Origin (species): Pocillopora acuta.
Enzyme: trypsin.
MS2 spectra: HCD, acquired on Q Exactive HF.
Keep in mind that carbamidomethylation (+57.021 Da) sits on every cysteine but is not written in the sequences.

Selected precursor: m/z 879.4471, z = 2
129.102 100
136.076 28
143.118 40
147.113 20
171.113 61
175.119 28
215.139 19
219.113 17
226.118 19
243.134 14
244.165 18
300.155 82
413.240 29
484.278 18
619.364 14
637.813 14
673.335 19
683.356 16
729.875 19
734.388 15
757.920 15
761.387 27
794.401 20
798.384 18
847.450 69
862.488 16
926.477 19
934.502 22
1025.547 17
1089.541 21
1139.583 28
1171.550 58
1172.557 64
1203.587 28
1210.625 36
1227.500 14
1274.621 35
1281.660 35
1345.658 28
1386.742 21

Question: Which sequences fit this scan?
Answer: AVELAANYKDM(ox)TFIR - near certain, 99%

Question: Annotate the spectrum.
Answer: y1 = 175.119, y5 = 683.356, y6 = 798.384, y7 = 926.477, y8 = 1089.541, y9 = 1203.587, y10 = 1274.621, y10^2+ = 637.813, y11 = 1345.658, y11^2+ = 673.335, y12^2+ = 729.875, y13^2+ = 794.401, b2 = 171.113, b3 = 300.155, b4 = 413.240, b5 = 484.278, y6-64 = 734.388, y8-64 = 1025.547, y9-64 = 1139.583, y10-64 = 1210.625, y11-64 = 1281.660, a2 = 143.118, precursor-64^2+ = 847.450, int. EL-28 = 215.139, int. EL = 243.134, Imm-Y = 136.076

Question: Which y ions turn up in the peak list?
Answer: y1, y5, y6, y7, y8, y9, y10, y11, y12 and y13.